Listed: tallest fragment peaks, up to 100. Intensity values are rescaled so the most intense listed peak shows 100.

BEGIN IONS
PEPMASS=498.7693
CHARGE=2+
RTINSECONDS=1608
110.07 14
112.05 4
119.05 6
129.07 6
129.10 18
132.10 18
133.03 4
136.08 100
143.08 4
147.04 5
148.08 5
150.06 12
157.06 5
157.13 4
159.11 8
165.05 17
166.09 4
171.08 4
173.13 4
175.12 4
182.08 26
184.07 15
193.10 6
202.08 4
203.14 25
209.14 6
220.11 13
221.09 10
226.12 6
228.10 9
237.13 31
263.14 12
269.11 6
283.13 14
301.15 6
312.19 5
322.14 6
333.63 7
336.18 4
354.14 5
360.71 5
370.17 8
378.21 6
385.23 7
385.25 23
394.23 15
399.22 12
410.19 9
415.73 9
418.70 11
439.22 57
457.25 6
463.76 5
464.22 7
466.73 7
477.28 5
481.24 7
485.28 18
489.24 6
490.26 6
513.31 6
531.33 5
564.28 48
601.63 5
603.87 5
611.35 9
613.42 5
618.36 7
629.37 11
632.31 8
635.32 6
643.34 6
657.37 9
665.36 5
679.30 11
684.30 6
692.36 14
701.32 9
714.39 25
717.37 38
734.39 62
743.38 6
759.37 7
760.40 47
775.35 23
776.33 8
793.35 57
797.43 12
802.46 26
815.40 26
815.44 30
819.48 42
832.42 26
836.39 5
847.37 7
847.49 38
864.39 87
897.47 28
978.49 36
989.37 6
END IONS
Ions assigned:
m/z 150.06: y1
m/z 263.14: y2
m/z 632.31: y6
m/z 760.40: y7
m/z 897.47: y8
m/z 237.13: b2
m/z 734.39: b7
m/z 847.49: b8
m/z 743.38: y7-NH3
m/z 717.37: b7-NH3
m/z 415.73: b8-NH3++
m/z 209.14: a2
m/z 819.48: a8
m/z 490.26: p-NH3++
m/z 370.17: internal PSGQ
m/z 110.07: H immonium
Assignment: VHKPSGQIM
ID confidence: 98%
Not ruled out: n/a
Mods: none
Chemical formula: C43H73N13O12S
Precursor error: +1.8 ppm
Intensity explained: 24%
Cleavages seen: 5 of 8
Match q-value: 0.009
Precursor neutral mass: 995.524 Da
Order not shown by the fragments: P4-Q7
Further peaks fit a co-eluting peptide: YGDKQSNAL (2+), giving y1 132.10, y2 203.14, b2 221.09, b4 464.22, b6 679.30, b7 793.35, y8 832.42, b8 864.39

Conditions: Species of origin: Homo sapiens. Experimental condition: material: primary tumor tissue (colon); clinical group: colorectal adenocarcinoma; extract: HLA class I peptides (W6/32 immunoprecipitation). The peptides under study were measured in the absence of a protease digestion step. These spectra were measured on Orbitrap Ascend.